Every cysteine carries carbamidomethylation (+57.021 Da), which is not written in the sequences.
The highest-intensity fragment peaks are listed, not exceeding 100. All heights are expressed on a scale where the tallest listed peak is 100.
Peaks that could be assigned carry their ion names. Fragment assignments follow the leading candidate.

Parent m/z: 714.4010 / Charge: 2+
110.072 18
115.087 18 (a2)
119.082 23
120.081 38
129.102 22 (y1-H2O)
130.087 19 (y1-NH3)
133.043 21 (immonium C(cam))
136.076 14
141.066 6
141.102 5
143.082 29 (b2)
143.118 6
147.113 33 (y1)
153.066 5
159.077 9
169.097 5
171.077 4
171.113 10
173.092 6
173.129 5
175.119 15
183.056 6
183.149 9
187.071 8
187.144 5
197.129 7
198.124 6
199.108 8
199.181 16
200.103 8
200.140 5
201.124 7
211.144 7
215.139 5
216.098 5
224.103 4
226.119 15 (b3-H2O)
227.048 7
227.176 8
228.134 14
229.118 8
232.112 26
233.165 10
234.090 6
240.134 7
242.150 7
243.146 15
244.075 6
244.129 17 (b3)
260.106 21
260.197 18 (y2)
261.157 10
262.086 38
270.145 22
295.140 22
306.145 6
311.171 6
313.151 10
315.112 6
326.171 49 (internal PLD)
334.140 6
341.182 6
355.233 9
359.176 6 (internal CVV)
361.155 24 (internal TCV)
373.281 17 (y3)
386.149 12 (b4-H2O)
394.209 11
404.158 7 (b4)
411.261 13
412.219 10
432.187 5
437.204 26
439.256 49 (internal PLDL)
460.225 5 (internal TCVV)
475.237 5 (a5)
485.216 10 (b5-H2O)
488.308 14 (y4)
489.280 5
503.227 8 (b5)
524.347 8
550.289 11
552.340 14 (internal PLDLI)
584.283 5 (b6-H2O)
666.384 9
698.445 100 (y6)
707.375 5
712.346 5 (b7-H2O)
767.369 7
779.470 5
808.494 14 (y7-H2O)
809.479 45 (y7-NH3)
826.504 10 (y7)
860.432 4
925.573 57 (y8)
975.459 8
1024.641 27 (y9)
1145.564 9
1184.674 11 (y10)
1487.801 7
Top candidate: AATCVVQPLDLIK (99%)
PTMs: only the fixed ones
Chemical formula: C63H110N16O19S
Intensity explained: 50%
Bond coverage: 10 of 12
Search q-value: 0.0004
Order taken from the database: P8-L9

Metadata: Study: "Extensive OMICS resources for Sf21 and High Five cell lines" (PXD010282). The study's record names Spodoptera frugiperda and Trichoplusia ni. Conditions of this sample: strain: Sf21; material: cells; extract: tryptic peptides, high pH reversed-phase prefractionated; method: MaxQuant Andromeda peak list, HCD FTMS. Protein digestion was performed with trypsin. The software merged each recognised isotope cluster into one peak at charge 1.